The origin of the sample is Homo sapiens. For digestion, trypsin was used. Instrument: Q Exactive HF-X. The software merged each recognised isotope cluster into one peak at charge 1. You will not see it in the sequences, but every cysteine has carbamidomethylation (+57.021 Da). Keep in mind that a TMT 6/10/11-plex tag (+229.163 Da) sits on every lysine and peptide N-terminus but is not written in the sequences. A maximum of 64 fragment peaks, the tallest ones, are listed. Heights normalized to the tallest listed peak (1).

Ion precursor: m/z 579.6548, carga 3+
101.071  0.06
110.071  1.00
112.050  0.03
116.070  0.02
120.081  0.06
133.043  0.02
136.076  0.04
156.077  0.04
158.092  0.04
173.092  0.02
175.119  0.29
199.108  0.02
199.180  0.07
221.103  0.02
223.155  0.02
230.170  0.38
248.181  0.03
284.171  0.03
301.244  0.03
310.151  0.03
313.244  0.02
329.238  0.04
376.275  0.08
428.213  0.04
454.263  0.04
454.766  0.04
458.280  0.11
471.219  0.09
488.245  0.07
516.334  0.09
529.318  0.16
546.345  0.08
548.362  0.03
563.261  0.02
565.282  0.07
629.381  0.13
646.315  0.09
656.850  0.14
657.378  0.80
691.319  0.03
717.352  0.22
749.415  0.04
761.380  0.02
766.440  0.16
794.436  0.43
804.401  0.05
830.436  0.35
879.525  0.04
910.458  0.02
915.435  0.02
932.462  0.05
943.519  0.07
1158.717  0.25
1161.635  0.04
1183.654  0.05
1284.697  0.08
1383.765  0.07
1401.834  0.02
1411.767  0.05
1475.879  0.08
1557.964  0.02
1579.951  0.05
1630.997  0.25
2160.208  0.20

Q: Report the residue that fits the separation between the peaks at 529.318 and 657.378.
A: For a gap of 128.060, the match is glutamine (Q), with residue mass 128.059.

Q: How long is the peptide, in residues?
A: The peptide is 14 residues long.

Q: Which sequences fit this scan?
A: VEAQHILASAPTDR
Match probability: 99%
Also possible: nothing close

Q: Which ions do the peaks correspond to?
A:
- 175.119: y1
- 488.245: y4
- 646.315: y6
- 717.352: y7
- 830.436: y8
- 943.519: y9
- 329.238: b1
- 458.280: b2
- 529.318: b3
- 657.378: b4
- 794.436: b5
- 454.263: b6(2+)
- 158.092: y1-NH3
- 471.219: y4-NH3
- 1161.635: b9-NH3
- 301.244: a1
- 629.381: a4
- 766.440: a5
- 199.108: PT internal
- 101.071: immonium Q
- 110.071: immonium H
- 230.170: whole tag
- 454.766: b6(2+) isotope